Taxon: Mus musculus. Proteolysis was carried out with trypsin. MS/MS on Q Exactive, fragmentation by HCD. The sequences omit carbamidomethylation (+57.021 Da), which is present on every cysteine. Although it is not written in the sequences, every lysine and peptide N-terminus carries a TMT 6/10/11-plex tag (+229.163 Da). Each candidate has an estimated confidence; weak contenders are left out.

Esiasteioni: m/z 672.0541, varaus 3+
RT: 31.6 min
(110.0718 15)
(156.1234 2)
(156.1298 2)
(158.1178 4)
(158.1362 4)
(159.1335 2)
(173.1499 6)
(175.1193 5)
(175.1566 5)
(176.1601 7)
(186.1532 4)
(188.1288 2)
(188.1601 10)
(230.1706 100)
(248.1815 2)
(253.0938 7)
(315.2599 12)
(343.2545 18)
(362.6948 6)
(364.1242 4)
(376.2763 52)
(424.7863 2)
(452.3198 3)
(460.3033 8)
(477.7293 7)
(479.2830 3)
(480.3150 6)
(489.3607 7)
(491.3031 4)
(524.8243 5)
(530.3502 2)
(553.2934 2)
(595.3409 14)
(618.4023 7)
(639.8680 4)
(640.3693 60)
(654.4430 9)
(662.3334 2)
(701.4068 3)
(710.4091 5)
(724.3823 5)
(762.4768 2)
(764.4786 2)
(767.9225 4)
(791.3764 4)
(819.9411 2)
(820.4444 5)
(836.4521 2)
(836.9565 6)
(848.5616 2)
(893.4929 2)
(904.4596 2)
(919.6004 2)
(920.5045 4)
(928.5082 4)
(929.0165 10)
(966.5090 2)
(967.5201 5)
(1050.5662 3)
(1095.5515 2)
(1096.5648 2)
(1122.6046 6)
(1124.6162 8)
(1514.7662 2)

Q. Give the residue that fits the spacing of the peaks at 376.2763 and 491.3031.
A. The spacing of 115.0268 matches aspartate (D), whose residue mass is 115.0269.

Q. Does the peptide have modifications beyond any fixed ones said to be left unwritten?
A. The answer is no.

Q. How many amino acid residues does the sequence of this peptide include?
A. 11 residues in total.

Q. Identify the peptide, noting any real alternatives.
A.
#1 LHDELEEAKDK 0.99

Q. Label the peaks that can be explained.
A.
230.1706,intact tag
376.2763,y1
343.2545,b1
110.0718,H immonium
595.3409,b3
315.2599,a1
460.3033,y4 2+
480.3150,b2
362.6948,b4 2+
524.8243,y5 2+
724.3823,b4
710.4091,y8 2+
767.9225,y9 2+
491.3031,y2
452.3198,a2
701.4068,y8-H2O 2+
819.9411,b10 2+
966.5090,b6
424.7863,y3 2+
836.4521,y10 2+
919.6004,y4
848.5616,y3
1095.5515,b7

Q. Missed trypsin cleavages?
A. The enzyme failed to cut after K9, giving a count of 1.